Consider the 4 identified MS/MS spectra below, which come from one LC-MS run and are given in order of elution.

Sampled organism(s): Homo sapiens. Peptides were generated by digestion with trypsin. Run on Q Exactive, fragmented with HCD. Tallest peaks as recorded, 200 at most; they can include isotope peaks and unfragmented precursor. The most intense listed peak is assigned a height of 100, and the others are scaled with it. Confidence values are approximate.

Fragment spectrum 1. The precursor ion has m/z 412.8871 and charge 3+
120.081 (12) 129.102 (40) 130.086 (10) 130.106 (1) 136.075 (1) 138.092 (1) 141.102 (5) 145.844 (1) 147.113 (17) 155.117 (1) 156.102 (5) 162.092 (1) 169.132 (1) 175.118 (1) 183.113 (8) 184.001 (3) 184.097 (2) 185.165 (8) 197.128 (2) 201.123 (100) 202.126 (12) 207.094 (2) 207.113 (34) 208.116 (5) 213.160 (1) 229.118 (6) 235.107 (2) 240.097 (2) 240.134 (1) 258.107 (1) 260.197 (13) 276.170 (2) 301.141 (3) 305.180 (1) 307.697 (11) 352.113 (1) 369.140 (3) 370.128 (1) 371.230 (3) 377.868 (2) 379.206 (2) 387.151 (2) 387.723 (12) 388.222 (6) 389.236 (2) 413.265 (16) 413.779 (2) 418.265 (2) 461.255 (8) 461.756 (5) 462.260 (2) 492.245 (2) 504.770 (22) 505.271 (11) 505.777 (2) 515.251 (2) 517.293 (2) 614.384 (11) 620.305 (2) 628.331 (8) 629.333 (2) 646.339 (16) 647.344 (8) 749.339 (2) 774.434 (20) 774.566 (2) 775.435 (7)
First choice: DLSFKEQELK [0.99]
Molecular formula: C55H89N13O19
Precursor mass error: -0.2 ppm
Protein match: Mitogen-activated protein kinase kinase kinase 20 (MAP3K20, Q9NYL2)
Species: Homo sapiens
Measured neutral mass: 1235.639 Da
Peak labels: 120.08: F immonium, 129.10: y(1)-H2O+, 130.09: y(1)-NH3+, 130.11: y(1)-H2O+ isotope, 147.11: y(1)+, 201.12: a(2)+, 202.13: a(2)+ isotope, 207.11: SF-CO internal, 208.12: SF-CO internal isotope, 229.12: b(2)+, 235.11: SF internal, 240.10: EQ-H2O internal, 258.11: EQ internal, 260.20: y(2)+, 276.17: FK internal, 369.14: EQE-H2O internal, 371.23: y(3)-H2O+, 379.21: y(6)-NH3++, 387.15: EQE internal, 387.72: y(6)++, 388.22: y(6)++ isotope, 389.24: y(3)+, 461.26: y(7)++, 461.76: y(7)++ isotope, 462.26: y(7)++ 2nd isotope, 492.25: SFKE internal, 504.77: y(8)++, 505.27: y(8)++ isotope, 505.78: y(8)++ 2nd isotope, 517.29: y(4)+, 628.33: y(5)-H2O+, 629.33: y(5)-H2O+ isotope, 646.34: y(5)+, 647.34: y(5)+ isotope, 774.43: y(6)+, 775.44: y(6)+ isotope

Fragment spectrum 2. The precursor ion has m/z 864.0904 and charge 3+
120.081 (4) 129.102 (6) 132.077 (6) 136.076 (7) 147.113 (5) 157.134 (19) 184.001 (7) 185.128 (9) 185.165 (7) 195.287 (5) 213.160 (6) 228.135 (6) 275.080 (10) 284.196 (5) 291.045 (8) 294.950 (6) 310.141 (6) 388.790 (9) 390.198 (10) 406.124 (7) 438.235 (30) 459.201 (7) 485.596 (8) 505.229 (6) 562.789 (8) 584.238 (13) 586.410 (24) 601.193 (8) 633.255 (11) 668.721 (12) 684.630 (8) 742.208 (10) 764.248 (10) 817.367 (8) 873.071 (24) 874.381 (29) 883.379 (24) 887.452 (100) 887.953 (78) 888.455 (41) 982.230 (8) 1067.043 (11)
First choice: ALNC(cam)MNLPPDKVQLLSQYDNEK [0.90]
Molecular formula: C111H180N30O37S2
Precursor mass error: -2.8 ppm
Protein match: Formin-like protein 1 (FMNL1, O95466)
Species: Homo sapiens
Measured neutral mass: 2589.249 Da
Peak labels: 129.10: y(1)-H2O+, 136.08: Y immonium, 147.11: y(1)+, 157.13: a(2)+, 185.13: b(2)+, 310.14: PPD internal, 390.20: y(3)+, 406.12: NC(cam)M internal, 438.24: PPDK internal, 459.20: b(4)+, 505.23: y(4)+, 817.37: b(7)+, 883.38: y(7)+, 887.45: y(15)++, 887.95: y(15)++ isotope, 888.46: y(15)++ 2nd isotope

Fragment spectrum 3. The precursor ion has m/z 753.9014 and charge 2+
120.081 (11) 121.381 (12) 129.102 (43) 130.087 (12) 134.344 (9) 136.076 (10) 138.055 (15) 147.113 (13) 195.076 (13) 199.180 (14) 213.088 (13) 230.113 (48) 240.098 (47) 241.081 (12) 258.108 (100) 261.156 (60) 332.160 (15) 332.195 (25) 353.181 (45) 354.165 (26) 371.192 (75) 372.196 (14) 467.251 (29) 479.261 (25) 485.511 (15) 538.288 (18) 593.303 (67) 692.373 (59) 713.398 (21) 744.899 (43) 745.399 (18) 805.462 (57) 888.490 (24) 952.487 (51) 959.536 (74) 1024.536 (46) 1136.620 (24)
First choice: QELLAM(ox)LVNFANK [0.99]
Molecular formula: C67H111N17O20S
Precursor mass error: -2.0 ppm
Protein match: Ankyrin repeat domain-containing protein SOWAHC (SOWAHC, Q53LP3)
Species: Homo sapiens
Measured neutral mass: 1505.788 Da
Peak labels: 120.08: F immonium, 129.10: y(1)-H2O+, 130.09: y(1)-NH3+, 147.11: y(1)+, 230.11: a(2)+, 240.10: b(2)-H2O+, 241.08: b(2)-NH3+, 258.11: b(2)+, 261.16: y(2)+, 332.20: y(3)+, 353.18: b(3)-H2O+, 354.17: b(3)-NH3+, 371.19: b(3)+, 372.20: b(3)+ isotope, 467.25: b(4)-NH3+, 479.26: y(4)+, 538.29: b(5)-NH3+, 593.30: y(5)+, 692.37: y(6)+, 744.90: precursor-H2O++, 745.40: precursor-H2O++ isotope, 805.46: y(7)+, 888.49: y(8)-CH4SO+, 952.49: y(8)+, 959.54: y(9)-CH4SO+, 1136.62: y(10)+

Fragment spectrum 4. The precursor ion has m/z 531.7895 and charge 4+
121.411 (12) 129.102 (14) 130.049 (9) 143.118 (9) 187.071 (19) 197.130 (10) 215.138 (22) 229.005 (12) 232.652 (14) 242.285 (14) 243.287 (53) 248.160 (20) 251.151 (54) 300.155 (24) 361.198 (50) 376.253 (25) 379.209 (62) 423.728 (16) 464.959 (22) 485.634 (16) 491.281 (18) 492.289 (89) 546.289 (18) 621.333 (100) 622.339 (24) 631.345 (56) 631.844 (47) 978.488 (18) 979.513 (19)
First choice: HLQIEIEGLIDQMIDKTK [0.99]
Molecular formula: C93H158N24O30S
Precursor mass error: -0.4 ppm
Protein match: Protein diaphanous homolog 1 (DIAPH1, O60610)
Species: Homo sapiens
Measured neutral mass: 2123.129 Da
Peak labels: 129.10: y(1)-H2O+, 187.07: EG internal, 248.16: y(2)+, 251.15: b(2)+, 300.16: IEG internal, 361.20: b(3)-H2O+, 376.25: y(3)+, 379.21: b(3)+, 423.73: b(7)-NH3++, 491.28: y(4)+, 492.29: b(4)+, 546.29: y(9)++, 621.33: b(5)+, 622.34: b(5)+ isotope, 631.35: b(11)++, 631.84: b(11)++ isotope, 978.49: y(8)+